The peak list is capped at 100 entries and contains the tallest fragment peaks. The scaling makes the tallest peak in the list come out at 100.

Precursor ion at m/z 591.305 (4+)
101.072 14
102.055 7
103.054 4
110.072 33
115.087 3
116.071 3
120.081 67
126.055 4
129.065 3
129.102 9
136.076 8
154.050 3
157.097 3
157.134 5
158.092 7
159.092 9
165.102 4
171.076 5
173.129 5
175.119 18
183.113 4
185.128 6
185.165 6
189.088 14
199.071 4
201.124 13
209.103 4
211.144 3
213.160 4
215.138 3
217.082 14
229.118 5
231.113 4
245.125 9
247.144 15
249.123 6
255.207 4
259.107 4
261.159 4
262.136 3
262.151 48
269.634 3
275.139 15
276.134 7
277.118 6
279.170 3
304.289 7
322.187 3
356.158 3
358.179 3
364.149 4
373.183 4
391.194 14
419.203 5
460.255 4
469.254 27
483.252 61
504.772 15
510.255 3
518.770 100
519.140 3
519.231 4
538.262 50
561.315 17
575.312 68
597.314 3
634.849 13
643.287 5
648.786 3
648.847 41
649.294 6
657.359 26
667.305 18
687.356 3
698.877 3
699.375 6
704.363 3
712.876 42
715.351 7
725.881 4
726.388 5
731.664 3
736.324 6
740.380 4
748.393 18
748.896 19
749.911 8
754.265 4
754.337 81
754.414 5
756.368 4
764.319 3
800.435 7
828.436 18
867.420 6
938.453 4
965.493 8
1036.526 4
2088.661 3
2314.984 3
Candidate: FDRPAQIHALFQALSEFESR (0.99)
Chemical formula: C107H160N30O31 | Monoisotopic mass: 2361.1866 Da | Explained intensity: 77% | Backbone bonds with an ion: 15 of 19 | Neutral mass: 2361.191 Da
Fragment annotation:
  101.07 imm Q
  102.06 imm E
  110.07 imm H
  120.08 imm F
  157.13 internal-AL-CO
  158.09 y1-NH3
  173.13 internal-LS-CO
  175.12 y1
  183.11 internal-LS-H2O
  185.13 internal-AL
  189.09 internal-SE-CO
  199.07 internal-SE-H2O
  201.12 internal-LS
  209.10 internal-HA
  217.08 internal-SE
  245.13 y2-NH3
  249.12 internal-EF-CO
  259.11 internal-EF-H2O
  261.16 internal-LF
  262.15 y2
  269.63 y4++
  276.13 internal-FQ
  277.12 internal-EF
  322.19 internal-IHA
  358.18 b6++
  364.15 internal-SEF
  373.18 y3-H2O
  391.19 y3
  419.20 b3
  460.26 internal-ALFQ
  469.25 internal-HALF
  483.25 b8++
  510.26 b9-NH3++
  518.77 b9++
  538.26 y4
  575.31 b10++
  648.85 b11++
  649.29 y5-H2O
  667.31 y5
  687.36 a6
  704.36 b12-NH3++
  712.88 b12++
  715.35 b6
  736.32 y6-H2O
  748.39 b13++
  748.90 b13++ M+1
  754.34 y6
  828.44 b7
  867.42 y7
  938.45 y8
  965.49 b8
  1036.53 b9

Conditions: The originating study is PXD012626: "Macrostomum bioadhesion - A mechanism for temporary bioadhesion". The sample was taken from Macrostomum lignano. Sample conditions: strain: DV1. Proteins were digested with trypsin. For these measurements the instrument was Q Exactive and fragmentation was done by HCD.